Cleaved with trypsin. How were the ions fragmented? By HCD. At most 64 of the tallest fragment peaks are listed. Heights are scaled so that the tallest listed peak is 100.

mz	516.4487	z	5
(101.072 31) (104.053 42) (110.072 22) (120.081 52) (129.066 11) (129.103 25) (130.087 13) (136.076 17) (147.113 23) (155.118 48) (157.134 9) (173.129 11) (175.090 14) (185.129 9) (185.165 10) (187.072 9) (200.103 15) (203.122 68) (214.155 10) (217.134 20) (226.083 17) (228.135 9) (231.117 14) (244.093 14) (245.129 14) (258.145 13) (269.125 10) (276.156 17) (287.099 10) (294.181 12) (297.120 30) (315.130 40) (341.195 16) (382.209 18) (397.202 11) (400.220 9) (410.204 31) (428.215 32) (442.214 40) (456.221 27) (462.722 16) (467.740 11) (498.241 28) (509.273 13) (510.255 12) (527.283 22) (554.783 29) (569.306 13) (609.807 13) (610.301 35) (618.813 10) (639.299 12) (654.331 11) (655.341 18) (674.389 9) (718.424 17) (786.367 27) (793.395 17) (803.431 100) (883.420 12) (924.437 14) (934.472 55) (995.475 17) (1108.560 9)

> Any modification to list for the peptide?
Modified: yes (deamidation on N21).

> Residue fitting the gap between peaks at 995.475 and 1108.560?
For a gap of 113.085, the match is leucine or isoleucine (L/I), with residue mass 113.084.

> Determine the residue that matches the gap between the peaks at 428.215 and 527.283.
Observed difference: 99.068. Matching residue: valine (V). Residue mass: 99.068.

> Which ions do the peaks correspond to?
147.113 is y1 +K, 341.195 is y3 +GH, 456.221 is y4 +N(deam), 569.306 is y5 +L, 793.395 is y7 +SH, 397.202 is y7++, 924.437 is y8 +M, 462.722 is y8++, 995.475 is y9 +A, 498.241 is y9++, 1108.560 is y10 +L, 554.783 is y10++, 618.813 is y11++ +Q, 654.331 is y12++ +A, 244.093 is b2 +EN, 315.130 is b3 +A, 428.215 is b4 +L, 527.283 is b5 +V, 655.341 is b6 +Q, 129.103 is y1-H2O, 130.087 is y1-NH3, 609.807 is y11-H2O++, 610.301 is y11-NH3++, 226.083 is b2-H2O, 297.120 is b3-H2O, 410.204 is b4-H2O, 509.273 is b5-H2O, 510.255 is b5-NH3, 400.220 is a4, 157.134 is int(AL-CO), 185.129 is int(AL), 187.072 is int(AD), 200.103 is int(QA), 228.135 is int(VQ), 287.099 is int(DGN), 101.072 is Q immonium, 104.053 is M immonium, 110.072 is H immonium

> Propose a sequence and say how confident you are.
ENALVQMADGNQAQLAMSHLN(deam)GHK (99%)

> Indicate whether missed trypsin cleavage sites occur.
None were missed.

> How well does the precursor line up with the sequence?
A theoretical m/z of 516.4486 puts the error at +0.3 ppm.

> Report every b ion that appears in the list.
b2, b3, b4, b5 and b6.

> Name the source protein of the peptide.
Polypyrimidine tract-binding protein 1 (PTBP1, P26599), residues 401 to 424.